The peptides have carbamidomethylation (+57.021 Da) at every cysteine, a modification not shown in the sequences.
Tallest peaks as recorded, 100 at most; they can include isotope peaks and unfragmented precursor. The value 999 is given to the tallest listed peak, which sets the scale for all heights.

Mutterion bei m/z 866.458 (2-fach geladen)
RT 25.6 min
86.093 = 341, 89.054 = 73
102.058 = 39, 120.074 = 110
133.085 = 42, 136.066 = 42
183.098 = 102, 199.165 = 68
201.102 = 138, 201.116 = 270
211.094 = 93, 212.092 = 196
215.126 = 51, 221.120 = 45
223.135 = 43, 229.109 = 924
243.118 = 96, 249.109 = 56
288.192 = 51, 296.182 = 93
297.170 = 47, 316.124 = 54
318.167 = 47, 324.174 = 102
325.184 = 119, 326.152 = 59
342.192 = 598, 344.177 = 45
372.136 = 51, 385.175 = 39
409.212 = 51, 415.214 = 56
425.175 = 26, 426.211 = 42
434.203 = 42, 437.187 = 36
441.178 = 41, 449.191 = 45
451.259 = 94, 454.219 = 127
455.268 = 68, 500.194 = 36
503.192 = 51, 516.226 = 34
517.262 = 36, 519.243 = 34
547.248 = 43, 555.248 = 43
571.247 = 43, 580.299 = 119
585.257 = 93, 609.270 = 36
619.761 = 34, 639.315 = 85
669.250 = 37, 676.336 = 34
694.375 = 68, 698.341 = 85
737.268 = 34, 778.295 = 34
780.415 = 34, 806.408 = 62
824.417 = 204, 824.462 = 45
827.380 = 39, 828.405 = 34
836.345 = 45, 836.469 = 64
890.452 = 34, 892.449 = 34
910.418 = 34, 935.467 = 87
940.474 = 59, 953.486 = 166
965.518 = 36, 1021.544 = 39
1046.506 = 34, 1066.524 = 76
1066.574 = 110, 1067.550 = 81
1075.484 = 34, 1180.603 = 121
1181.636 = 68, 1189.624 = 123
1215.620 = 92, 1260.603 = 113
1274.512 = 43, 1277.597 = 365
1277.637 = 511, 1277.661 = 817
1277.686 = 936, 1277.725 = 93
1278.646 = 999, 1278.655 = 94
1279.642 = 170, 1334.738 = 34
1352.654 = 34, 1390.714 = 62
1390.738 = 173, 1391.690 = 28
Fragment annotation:
451.259: y3 +LYR
580.299: y4 +E
824.417: y6 +ML
953.486: y7 +E
1066.574: y8 +L
1180.603: y9 +N
1277.661: y10 +P
639.315: y10^2
1390.738: y11 +I
229.109: b2 +EV
342.192: b3 +L
455.268: b4 +I
676.336: y5-NH3
806.408: y6-H2O
935.467: y7-H2O
1260.603: y10-NH3
1021.544: b9-H2O
102.058: a1
201.116: a2
325.184: int IPN
454.219: int PNLE
585.257: int PNLEM
698.341: int PNLEML
86.093: immonium L/I
1278.646: y10 13C
1279.642: y10 13C2
Top hit: EVLIPNLEMLELYR
Assignment confidence: very high, 98%
Alternatives: n/a
Modified residues: none
Chemical formula: C79H130N18O23S
Measured neutral mass: 1730.901 Da

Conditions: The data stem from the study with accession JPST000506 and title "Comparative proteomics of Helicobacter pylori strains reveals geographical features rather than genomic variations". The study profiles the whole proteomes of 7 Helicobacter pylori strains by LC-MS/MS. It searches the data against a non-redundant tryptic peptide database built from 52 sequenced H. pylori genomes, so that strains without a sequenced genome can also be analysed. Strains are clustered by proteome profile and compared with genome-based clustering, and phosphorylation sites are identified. Experimental condition: organism: Helicobacter pylori. Proteins were proteolysed with trypsin.